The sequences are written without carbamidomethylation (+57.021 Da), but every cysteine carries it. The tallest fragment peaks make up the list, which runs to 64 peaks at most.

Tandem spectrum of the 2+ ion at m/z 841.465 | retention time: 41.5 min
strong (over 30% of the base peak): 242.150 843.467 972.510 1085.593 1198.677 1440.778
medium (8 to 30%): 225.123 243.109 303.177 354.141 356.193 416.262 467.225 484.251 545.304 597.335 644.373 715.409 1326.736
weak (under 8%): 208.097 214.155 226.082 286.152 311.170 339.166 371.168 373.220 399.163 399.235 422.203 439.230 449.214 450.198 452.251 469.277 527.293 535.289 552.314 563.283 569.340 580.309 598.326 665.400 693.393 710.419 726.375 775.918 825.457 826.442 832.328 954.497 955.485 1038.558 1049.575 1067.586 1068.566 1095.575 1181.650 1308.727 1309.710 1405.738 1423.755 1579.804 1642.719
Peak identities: 303.177 -> y2+ +QR; 416.262 -> y3+ +L; 545.304 -> y4+ +E; 644.373 -> y5+ +V; 715.409 -> y6+ +A; 843.467 -> y7+ +Q; 972.510 -> y8+ +E; 1085.593 -> y9+ +L; 1198.677 -> y10+ +L; 1326.736 -> y11+ +Q; 1440.778 -> y12+ +N; 242.150 -> b2+ +LQ; 356.193 -> b3+ +N; 484.251 -> b4+ +Q; 597.335 -> b5+ +L; 710.419 -> b6+ +L; 1038.558 -> b9+ +EQA; 286.152 -> y2-NH3+; 399.235 -> y3-NH3+; 527.293 -> y4-H2O+; 825.457 -> y7-H2O+; 826.442 -> y7-NH3+; 954.497 -> y8-H2O+; 955.485 -> y8-NH3+; 1067.586 -> y9-H2O+; 1068.566 -> y9-NH3+; 1181.650 -> y10-NH3+; 1308.727 -> y11-H2O+; 1309.710 -> y11-NH3+; 1423.755 -> y12-NH3+; 775.918 -> y13-H2O++; 225.123 -> b2-NH3+; 339.166 -> b3-NH3+; 467.225 -> b4-NH3+; 580.309 -> b5-NH3+; 693.393 -> b6-NH3+; 214.155 -> a2+; 569.340 -> a5+; 243.109 -> QN internal; 371.168 -> QNQ internal; 469.277 -> NQLL internal
First choice: LQNQLLEQAVELQR, firm
Theoretical neutral mass: 1680.9159 Da; Protein: MICOS complex subunit MIC60 (CTHT_0073820, G0SHY5); Location: 446-459

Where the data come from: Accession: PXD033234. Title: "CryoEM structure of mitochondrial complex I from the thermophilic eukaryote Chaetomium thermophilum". The sample was obtained from Thermochaetoides thermophila. Sample conditions: material: purified mitochondrial complex I. Cleavage enzyme: trypsin. Spectra were recorded on Orbitrap Fusion Lumos using HCD fragmentation.